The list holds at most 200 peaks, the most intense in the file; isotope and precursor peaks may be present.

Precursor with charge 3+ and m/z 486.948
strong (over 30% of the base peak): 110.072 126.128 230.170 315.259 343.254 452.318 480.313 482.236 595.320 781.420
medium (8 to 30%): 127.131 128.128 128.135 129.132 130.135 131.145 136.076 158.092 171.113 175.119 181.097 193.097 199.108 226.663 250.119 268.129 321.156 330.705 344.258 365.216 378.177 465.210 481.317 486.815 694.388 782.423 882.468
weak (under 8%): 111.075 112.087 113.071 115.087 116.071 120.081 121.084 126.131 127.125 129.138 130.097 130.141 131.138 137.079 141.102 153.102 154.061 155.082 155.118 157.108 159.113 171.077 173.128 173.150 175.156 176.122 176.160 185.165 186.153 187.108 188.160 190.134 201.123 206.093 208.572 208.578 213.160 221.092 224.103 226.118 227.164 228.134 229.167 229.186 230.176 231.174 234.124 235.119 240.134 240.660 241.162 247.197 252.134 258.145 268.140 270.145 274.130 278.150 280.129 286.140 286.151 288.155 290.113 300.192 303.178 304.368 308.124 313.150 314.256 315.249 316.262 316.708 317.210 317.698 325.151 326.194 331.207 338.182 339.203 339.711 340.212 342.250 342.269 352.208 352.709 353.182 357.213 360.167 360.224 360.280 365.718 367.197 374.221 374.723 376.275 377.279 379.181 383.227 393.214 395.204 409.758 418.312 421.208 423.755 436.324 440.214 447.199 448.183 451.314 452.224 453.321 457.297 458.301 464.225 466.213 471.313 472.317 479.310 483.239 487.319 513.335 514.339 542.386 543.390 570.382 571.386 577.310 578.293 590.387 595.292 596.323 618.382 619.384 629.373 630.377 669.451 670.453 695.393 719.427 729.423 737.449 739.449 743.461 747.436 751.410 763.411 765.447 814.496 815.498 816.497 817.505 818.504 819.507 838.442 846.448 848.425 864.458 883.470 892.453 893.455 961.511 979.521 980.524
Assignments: Imm-H = 110.072, Imm-H isotope = 111.075, Imm-R-NH3 = 112.087, reporter ion = 126.128, reporter ion = 126.131, reporter ion = 127.125, reporter ion = 127.131, reporter ion = 128.128, reporter ion = 128.135, reporter ion = 129.132, reporter ion = 129.138, reporter ion = 130.135, reporter ion = 130.141, reporter ion = 131.138, reporter ion = 131.145, Imm-Y = 136.076, Imm-Y isotope = 137.079, y1-H2O+ = 157.108, y1-NH3+ = 158.092, internal SV-CO = 159.113, internal PT-CO = 171.113, internal IS-CO = 173.128, y1+ = 175.119, y1+ isotope = 176.122, internal PT-H2O = 181.097, internal VI-CO = 185.165, internal SV = 187.108, internal GY-CO = 193.097, internal PT = 199.108, internal IS = 201.123, internal VI = 213.160, internal GY = 221.092, intact tag = 230.170, intact tag isotope = 231.174, internal HP = 235.119, internal ISG-H2O = 240.134, b2++ = 240.660, b2++ isotope = 241.162, internal ISG = 258.145, internal PTS-H2O = 268.129, internal TSV-H2O = 270.145, internal PTS = 286.140, internal TSV = 288.155, internal SGY-H2O = 290.113, internal SVI = 300.192, internal SGY = 308.124, a1+ = 315.259, a1+ isotope = 316.262, y2-NH3+ = 321.156, b4-H2O++ = 330.705, b4-H2O++ isotope = 331.207, y2+ = 338.182, b4++ = 339.711, b4++ isotope = 340.212, b1+ = 343.254, b1+ isotope = 344.258, internal VISG = 357.213, b5-H2O++ = 374.221, b5-H2O++ isotope = 374.723, y3-NH3+ = 378.177, y3-NH3+ isotope = 379.181, b5++ = 383.227, y3+ = 395.204, internal ISGY = 421.208, b6-H2O++ = 423.755, a2+ = 452.318, a2+ isotope = 453.321, y4-H2O+ = 464.225, y4-NH3+ = 465.210, y4-NH3+ isotope = 466.213, b2+ = 480.313, b2+ isotope = 481.317, y4+ = 482.236, y4+ isotope = 483.239, y5-H2O+ = 577.310, y5-NH3+ = 578.293, y5+ = 595.320, y5+ isotope = 596.323, y6+ = 694.388, y6+ isotope = 695.393, a5+ = 737.449, b5-H2O+ = 747.436, y7-H2O+ = 763.411, b5+ = 765.447, y7+ = 781.420, y7+ isotope = 782.423, y8-H2O+ = 864.458, y8+ = 882.468, y8+ isotope = 883.470, y9-H2O+ = 961.511, y9+ = 979.521, y9+ isotope = 980.524
Putative peptide: (tmt)-IHPTSVISGYR
Confidence: near certain
Other contenders: none close
Chemical formula: C63[13C]4H108N17[15N]O18
Explained intensity: 75%
Backbone bonds with an ion: 10 of 10
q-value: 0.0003
Organism: Homo sapiens

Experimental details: This sample is of Homo sapiens origin. The sample: run type: fraction series; material: cells; fraction: 8. The protease here was trypsin. The mass spectrometer used was Q Exactive HF, with HCD as the fragmentation method.